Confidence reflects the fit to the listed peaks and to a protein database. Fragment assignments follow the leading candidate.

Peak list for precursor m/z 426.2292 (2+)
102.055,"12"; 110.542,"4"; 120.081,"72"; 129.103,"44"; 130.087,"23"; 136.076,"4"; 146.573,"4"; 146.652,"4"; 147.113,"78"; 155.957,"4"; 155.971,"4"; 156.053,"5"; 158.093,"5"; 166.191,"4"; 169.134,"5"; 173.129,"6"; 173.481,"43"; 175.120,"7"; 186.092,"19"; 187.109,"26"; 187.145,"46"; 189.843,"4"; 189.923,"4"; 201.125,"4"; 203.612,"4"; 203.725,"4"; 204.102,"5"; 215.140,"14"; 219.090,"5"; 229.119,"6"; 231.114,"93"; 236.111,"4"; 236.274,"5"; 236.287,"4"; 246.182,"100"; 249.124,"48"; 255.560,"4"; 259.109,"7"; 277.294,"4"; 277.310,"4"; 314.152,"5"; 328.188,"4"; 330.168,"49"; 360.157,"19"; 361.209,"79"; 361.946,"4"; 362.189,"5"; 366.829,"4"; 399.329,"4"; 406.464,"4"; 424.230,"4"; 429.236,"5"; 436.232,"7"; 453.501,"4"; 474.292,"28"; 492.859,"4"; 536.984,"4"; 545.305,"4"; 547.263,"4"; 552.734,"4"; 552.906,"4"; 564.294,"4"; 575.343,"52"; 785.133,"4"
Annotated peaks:
147.113  y1
246.182  y2
361.209  y3
474.292  y4
575.343  y5
129.103  y1-H2O
130.087  y1-NH3
259.109  b2-H2O
360.157  b3-H2O
102.055  a1
249.124  a2
187.145  int(TI-CO)
201.125  int(ID-CO)
215.140  int(TI)
229.119  int(ID)
328.188  int(IDV)
330.168  int(TID)
429.236  int(TIDV)
120.081  imm(F)
Best match: EFTIDVK (0.99)
Modifications: none | Molecular formula: C39H62N8O13 | Monoisotopic mass: 850.4436 Da | Explained intensity: 66% | Cleavages seen: 5 of 6 | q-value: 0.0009 | Neutral mass: 850.444 Da | Stretches of unproven order: E1-F2

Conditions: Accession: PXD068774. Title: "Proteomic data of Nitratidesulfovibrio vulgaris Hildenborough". This sample is of Nitratidesulfovibrio vulgaris str. Hildenborough origin. The study examines how the sulfonamide antibiotic sulfamethoxazole (SMX) affects the physiology and proteome of the sulfate-reducing bacterium Nitratidesulfovibrio vulgaris Hildenborough, which transforms SMX anaerobically. Triplicate cultures grown on hydrogen plus acetate with sulfate, with or without 100 µM SMX, and SMX cultures grown with lactate and sulfate were harvested in stationary phase for label-free shotgun proteomics. Cell pellets freeze-thaw lysed, deoxycholate, DTT/IAA, in-solution trypsin digestion, BSA spike, C18 ziptip desalting; nanoLC C18 120-min gradient, Orbitrap Fusion positive mode, CID MS2 in ion trap, label-free. Sample details: strain: Hildenborough DSM 644; material: whole cell pellet; treatment: no sulfamethoxazole; dose: 0 µM; medium: hydrogen, acetate, sulfate; time: day 31, late stationary phase; extract: tryptic digest of crude extract. Digest: trypsin. The fragmentation method was HCD, and the measurements were made on Orbitrap Fusion.